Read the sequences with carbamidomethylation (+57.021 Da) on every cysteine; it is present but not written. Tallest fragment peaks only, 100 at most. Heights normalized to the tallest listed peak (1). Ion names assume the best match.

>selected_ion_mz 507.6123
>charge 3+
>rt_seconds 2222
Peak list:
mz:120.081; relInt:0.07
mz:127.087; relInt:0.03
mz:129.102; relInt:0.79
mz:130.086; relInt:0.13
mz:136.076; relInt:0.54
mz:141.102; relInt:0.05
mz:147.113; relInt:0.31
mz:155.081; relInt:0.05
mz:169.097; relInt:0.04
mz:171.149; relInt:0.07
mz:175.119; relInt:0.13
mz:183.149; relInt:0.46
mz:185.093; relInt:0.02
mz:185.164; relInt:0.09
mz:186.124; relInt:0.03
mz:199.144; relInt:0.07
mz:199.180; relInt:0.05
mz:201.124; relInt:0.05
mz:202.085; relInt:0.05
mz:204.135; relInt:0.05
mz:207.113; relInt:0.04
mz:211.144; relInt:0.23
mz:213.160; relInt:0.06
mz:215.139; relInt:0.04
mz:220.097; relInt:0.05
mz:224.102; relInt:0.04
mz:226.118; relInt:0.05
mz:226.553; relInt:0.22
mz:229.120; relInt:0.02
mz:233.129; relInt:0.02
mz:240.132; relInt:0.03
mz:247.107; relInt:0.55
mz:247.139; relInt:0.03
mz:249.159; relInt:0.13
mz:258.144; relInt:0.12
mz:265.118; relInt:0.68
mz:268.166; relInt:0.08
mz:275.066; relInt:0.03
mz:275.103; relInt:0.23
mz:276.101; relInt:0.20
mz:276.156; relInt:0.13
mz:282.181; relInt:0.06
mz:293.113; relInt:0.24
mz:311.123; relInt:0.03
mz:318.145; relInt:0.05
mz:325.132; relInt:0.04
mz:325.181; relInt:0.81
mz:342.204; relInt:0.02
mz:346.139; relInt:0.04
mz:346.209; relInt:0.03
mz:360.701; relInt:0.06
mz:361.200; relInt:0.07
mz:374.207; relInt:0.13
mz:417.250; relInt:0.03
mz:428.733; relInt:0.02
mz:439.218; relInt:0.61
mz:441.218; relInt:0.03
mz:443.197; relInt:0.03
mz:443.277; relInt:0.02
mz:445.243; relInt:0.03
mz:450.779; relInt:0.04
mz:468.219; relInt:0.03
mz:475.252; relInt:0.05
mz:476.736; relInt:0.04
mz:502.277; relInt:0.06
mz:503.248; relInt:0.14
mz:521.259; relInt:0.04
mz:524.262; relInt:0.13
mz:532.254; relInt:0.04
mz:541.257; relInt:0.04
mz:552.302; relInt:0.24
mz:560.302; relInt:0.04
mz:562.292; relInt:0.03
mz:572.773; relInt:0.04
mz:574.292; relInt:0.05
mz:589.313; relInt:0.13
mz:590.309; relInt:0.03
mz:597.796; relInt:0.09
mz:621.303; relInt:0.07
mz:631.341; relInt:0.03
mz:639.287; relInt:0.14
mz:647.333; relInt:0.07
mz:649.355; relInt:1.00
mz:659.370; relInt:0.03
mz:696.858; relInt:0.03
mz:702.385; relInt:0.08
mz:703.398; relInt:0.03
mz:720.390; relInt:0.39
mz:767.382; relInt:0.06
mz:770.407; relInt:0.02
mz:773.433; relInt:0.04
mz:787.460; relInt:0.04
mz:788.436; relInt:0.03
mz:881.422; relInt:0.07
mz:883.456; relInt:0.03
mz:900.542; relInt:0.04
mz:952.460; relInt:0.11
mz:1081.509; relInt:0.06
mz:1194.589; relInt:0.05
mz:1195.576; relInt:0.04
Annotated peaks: 175.12 -> y1, 361.20 -> y2, 524.26 -> y3, 639.29 -> y4, 767.38 -> y5, 881.42 -> y6, 441.22 -> y6++, 952.46 -> y7, 476.74 -> y7++, 1081.51 -> y8, 541.26 -> y8++, 1194.59 -> y9, 597.80 -> y9++, 647.33 -> y10++, 696.86 -> y11++, 468.22 -> y7-NH3++, 532.25 -> y8-H2O++, 211.14 -> b2-NH3, 136.08 -> Imm-Y
Candidate peptides:
* KVVLEANKDYWR, confident, 99%
Mods: none
Chemical formula: C70H109N19O19
Monoisotopic mass: 1519.8147 Da
Intensity explained: 16%
Bonds covered: 11 of 11
Organism: Fervidobacterium changbaicum
Measured neutral mass: 1519.815 Da

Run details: The sample material stems from Fervidobacterium changbaicum. Bead-beating protein extraction, short SDS-PAGE migration, single band excision, cysteine alkylation, trypsin digestion; Exploris 480 data-dependent acquisition, label-free spectral counting. The sample: strain: CBS-1; genome: CP026721. The digestion used trypsin. MS used: Orbitrap Exploris 480.